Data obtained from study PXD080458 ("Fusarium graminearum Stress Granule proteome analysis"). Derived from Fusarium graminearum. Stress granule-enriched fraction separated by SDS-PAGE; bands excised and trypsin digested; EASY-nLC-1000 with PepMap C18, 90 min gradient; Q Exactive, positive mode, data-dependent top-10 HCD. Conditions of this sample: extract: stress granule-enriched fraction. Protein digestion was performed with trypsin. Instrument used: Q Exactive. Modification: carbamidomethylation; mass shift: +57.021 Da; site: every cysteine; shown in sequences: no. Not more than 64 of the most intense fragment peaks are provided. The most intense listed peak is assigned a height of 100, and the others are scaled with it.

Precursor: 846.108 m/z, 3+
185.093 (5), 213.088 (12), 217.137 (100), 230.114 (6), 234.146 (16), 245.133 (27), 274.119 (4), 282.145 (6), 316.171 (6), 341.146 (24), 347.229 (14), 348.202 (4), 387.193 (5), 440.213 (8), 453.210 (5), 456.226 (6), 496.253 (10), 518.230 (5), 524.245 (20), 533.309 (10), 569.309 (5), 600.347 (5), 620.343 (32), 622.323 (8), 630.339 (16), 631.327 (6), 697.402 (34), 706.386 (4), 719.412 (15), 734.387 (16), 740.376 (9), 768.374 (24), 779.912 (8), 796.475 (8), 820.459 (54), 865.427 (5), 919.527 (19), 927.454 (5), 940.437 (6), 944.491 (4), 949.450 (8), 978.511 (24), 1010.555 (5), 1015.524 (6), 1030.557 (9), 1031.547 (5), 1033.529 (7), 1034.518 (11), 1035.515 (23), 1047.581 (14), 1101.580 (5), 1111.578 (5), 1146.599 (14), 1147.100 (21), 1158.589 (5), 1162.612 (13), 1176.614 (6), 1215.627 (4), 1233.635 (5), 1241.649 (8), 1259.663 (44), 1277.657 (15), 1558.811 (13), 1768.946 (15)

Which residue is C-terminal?
K, lysine.

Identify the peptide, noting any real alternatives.
MIASDIHPLPTTPDQVTVSWLSK [0.99]

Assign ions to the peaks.
y2 234.146, y3 347.229, y4 533.309, y5 620.343, y6 719.412, y7 820.459, y8 919.527, y9 1047.581, y10 1162.612, y11 1259.663, y11^2+ 630.339, y14 1558.811, y14^2+ 779.912, y16 1768.946, y21^2+ 1146.599, b2 245.133, b3 316.171, b5 518.230, b7 768.374, b8 865.427, b9 978.511, b11 1176.614, b12 1277.657, y9-NH3 1030.557, y11-H2O 1241.649, b11-H2O 1158.589, a2 217.137, a7 740.376, PD-CO internal 185.093, PD internal 213.088, SW internal 274.119, PDQ internal 341.146, IHP internal 348.202, PDQV internal 440.213, SDIH internal 453.210, y21^2+ isotope 1147.100

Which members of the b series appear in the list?
b2, b3, b5, b7, b8, b9, b11 and b12.